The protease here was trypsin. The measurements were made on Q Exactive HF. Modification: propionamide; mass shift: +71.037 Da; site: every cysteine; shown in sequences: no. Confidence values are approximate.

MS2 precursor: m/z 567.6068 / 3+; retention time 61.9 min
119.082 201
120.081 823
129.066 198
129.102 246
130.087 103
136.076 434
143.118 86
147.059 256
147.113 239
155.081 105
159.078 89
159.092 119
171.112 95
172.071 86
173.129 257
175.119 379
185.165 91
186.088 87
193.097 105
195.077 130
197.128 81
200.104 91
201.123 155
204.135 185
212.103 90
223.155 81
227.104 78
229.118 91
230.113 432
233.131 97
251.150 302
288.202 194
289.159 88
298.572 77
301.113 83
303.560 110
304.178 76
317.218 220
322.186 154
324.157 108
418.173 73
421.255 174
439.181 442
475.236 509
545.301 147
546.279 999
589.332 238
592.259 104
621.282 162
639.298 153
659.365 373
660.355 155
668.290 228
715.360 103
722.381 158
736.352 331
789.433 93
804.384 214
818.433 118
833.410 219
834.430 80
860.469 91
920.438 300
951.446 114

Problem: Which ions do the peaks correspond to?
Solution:
175.119 y1 +R
289.159 y2 +N
475.236 y3 +W
546.279 y4 +A
659.365 y5 +I
833.410 y6 +C
920.438 y7 +S
639.298 y10++ +EDI
736.352 y12++ +PP
230.113 b2 +TQ
668.290 b6
212.103 b2-H2O
324.157 int PPE
439.181 int PPED
159.092 imm(W)

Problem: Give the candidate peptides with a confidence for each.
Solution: TQPPEDISCIAWNR
Probability: 0.99

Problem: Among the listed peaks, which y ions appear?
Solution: y1, y2, y3, y4, y5, y6, y7, y10 and y12.

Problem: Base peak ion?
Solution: The ion at m/z 546.279 is y4, corresponding to the last 4 residues (AWNR), charge 1+.

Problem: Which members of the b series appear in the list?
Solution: b2 and b6.